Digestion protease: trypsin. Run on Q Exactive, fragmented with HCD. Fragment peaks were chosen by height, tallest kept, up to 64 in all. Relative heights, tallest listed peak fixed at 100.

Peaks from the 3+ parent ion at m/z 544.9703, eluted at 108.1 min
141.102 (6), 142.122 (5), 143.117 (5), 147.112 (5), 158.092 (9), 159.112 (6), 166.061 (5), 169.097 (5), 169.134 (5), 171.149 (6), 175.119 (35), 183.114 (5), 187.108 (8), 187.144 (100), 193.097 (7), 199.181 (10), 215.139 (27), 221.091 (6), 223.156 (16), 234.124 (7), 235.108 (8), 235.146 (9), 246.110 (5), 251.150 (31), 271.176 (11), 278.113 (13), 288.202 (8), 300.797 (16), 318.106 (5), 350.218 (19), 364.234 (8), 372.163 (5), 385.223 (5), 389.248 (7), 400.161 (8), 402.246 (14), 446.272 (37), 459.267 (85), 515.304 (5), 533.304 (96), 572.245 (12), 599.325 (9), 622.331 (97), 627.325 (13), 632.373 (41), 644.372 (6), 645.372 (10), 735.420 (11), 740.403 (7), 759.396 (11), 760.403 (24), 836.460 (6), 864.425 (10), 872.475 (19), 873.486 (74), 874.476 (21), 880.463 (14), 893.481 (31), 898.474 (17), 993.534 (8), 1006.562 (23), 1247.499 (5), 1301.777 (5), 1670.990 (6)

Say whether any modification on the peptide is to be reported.
Nope.

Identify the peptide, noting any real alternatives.
#1 GGYVLHIGTIYGNLR (90%)

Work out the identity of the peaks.
175.119 is y1, 288.202 is y2, 402.246 is y3, 459.267 is y4, 622.331 is y5, 735.420 is y6, 836.460 is y7, 893.481 is y8, 1006.562 is y9, 278.113 is b3, 627.325 is b6, 740.403 is b7, 898.474 is b9, 158.092 is y1-NH3, 271.176 is y2-NH3, 385.223 is y3-NH3, 880.463 is b9-H2O, 599.325 is a6, 350.218 is int VLH, 364.234 is int LHI